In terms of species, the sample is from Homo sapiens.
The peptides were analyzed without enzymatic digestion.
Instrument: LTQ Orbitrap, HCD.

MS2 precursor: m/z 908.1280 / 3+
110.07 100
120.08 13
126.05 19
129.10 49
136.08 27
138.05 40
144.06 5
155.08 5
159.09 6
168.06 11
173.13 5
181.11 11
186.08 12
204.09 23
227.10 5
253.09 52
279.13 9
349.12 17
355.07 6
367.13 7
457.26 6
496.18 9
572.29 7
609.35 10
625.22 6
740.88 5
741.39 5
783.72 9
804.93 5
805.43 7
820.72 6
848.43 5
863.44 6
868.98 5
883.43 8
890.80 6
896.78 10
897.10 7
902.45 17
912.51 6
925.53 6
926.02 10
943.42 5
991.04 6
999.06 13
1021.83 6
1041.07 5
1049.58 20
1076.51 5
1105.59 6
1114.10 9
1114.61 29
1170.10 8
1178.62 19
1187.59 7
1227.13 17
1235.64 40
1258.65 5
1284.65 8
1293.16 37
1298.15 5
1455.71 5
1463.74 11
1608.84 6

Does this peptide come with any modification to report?
No modifications to list.

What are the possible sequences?
HDNEETFLKKYLYEIARRHPY
Estimated probability: 99%
Other contenders: -

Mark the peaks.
[(279.13, "y(2)+"), (572.29, "y(4)+"), (912.51, "y(7)+"), (740.88, "y(11)++"), (1608.84, "y(12)+"), (804.93, "y(12)++"), (868.98, "y(13)++"), (925.53, "y(14)++"), (999.06, "y(15)++"), (1049.58, "y(16)++"), (1114.10, "y(17)++"), (1178.62, "y(18)++"), (1235.64, "y(19)++"), (1293.16, "y(20)++"), (253.09, "b(2)+"), (367.13, "b(3)+"), (496.18, "b(4)+"), (625.22, "b(5)+"), (1187.59, "y(9)-NH3+"), (1463.74, "y(11)-NH3+"), (1041.07, "y(16)-NH3++"), (1105.59, "y(17)-NH3++"), (1170.10, "y(18)-NH3++"), (1227.13, "y(19)-NH3++"), (1284.65, "y(20)-NH3++"), (349.12, "b(3)-H2O+"), (902.45, "p-NH3+++"), (110.07, "imm. H"), (120.08, "imm. F"), (136.08, "imm. Y"), (741.39, "y(11)++ isotope"), (805.43, "y(12)++ isotope")]

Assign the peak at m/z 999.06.
m/z 999.06 = y(15)++; the last 15 residues (FLKKYLYEIARRHPY), charge 2+.

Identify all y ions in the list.
y2, y4, y7, y11, y12, y13, y14, y15, y16, y17, y18, y19 and y20.